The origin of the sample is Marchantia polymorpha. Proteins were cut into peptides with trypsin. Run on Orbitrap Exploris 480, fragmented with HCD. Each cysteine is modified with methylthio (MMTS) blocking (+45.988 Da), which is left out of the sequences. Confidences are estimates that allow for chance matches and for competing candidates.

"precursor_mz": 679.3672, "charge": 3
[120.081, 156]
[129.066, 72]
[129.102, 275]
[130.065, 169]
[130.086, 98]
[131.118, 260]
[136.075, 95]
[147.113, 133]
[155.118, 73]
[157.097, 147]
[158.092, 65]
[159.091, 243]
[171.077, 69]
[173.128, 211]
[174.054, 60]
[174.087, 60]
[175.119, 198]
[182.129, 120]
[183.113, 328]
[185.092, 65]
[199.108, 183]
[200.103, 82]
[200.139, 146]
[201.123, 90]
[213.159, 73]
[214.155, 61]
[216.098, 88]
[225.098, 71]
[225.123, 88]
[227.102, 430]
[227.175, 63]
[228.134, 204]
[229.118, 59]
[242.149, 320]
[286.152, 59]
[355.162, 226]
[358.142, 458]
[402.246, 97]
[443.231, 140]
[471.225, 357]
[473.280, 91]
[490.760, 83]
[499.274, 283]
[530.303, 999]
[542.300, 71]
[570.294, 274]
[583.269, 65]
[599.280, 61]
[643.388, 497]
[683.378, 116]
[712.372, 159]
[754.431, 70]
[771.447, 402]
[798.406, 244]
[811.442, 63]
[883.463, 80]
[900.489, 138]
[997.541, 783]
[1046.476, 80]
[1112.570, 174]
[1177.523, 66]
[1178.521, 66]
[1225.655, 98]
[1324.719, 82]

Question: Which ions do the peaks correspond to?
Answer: 175.119: y1 +R, 402.246: y3 +VQ, 473.280: y4 +A, 530.303: y5 +G, 643.388: y6 +I, 771.447: y7 +Q, 900.489: y8 +E, 997.541: y9 +P, 499.274: y9++, 1112.570: y10 +D, 1225.655: y11 +L, 1324.719: y12 +V, 242.149: b2 +LQ, 599.280: b5 +PEM, 712.372: b6 +I, 811.442: b7 +V, 158.092: y1-NH3, 286.152: y2-NH3, 883.463: y8-NH3, 490.760: y9-NH3++, 225.123: b2-NH3, 214.155: a2, 129.066: int(GA), 199.108: int(PE-CO), 200.139: int(VQ-CO), 201.123: int(LD-CO), 213.159: int(IV), 227.102: int(PE), 228.134: int(VQ), 229.118: int(LD), 355.162: int(QPE), 358.142: int(PEM), 471.225: int(PEMI), 570.294: int(PEMIV), 683.378: int(PEMIVL)

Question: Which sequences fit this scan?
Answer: LQPEMIVLDPEQIGAVQR
Confidence in the match: near certain
Not ruled out: none in contention

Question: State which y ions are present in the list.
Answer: y1, y3, y4, y5, y6, y7, y8, y9, y10, y11 and y12.

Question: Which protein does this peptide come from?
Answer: BING4 C-terminal domain-containing protein (AXG93_1502s1240, A0A176WDN7), residues 438 to 455.

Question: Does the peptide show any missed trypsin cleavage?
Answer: None present.

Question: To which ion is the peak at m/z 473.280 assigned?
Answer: The signal at m/z 473.280 corresponds to y4, namely the last 4 residues (AVQR), charge 1+.